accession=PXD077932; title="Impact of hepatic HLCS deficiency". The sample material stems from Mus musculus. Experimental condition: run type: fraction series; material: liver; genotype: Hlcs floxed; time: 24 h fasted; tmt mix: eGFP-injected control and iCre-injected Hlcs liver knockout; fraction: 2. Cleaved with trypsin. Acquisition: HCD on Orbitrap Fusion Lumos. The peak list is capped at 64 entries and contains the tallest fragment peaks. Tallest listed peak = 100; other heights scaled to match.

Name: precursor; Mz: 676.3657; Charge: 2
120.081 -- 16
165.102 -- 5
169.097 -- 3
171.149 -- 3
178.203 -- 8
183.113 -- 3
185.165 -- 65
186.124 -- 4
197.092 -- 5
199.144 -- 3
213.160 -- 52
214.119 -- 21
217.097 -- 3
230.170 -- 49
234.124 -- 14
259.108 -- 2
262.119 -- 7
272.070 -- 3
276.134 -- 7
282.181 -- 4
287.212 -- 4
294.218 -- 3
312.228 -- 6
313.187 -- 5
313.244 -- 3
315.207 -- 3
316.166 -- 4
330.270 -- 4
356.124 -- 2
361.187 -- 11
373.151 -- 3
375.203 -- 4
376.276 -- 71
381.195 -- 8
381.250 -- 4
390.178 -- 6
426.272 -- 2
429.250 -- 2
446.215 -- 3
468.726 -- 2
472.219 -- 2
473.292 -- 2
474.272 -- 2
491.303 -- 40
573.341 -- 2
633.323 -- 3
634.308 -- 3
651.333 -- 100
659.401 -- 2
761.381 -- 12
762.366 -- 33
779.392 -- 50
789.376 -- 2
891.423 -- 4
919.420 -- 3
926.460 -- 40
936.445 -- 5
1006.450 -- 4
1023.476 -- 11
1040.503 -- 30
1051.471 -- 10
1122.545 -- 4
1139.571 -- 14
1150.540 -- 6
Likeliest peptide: LVVNFQC(+57.02)DK(+229.16) [very high, 99%]
Modifications: carbamidomethylation on C7 and a TMT 6/10/11-plex tag on K9
Precursor error: -0.0 ppm
Bond coverage: 7 of 8
From protein: Protein-glutamine gamma-glutamyltransferase 2 (Tgm2, P21981)
Location: 663-671
Protein's organism: Mus musculus
Measured neutral mass: 1350.717 Da
Assignments: 120.081 [immonium F], 171.149 [internal VV-CO], 185.165 [a2], 186.124 [internal VN-CO], 199.144 [internal VV], 213.160 [b2], 214.119 [internal VN], 230.170 [cleaved tag], 234.124 [internal NF-CO], 262.119 [internal NF], 276.134 [internal FQ], 294.218 [b3-H2O], 312.228 [b3], 313.187 [internal VVN], 361.187 [internal VNF], 376.276 [y1], 381.195 [y4-H2O(2+)], 390.178 [internal NFQ], 426.272 [b4], 473.292 [y2-H2O], 474.272 [y2-NH3], 491.303 [y2], 573.341 [b5], 633.323 [y3-H2O], 634.308 [y3-NH3], 651.333 [y3], 761.381 [y4-H2O], 762.366 [y4-NH3], 779.392 [y4], 926.460 [y5], 1023.476 [y6-NH3], 1040.503 [y6], 1122.545 [y7-NH3], 1139.571 [y7]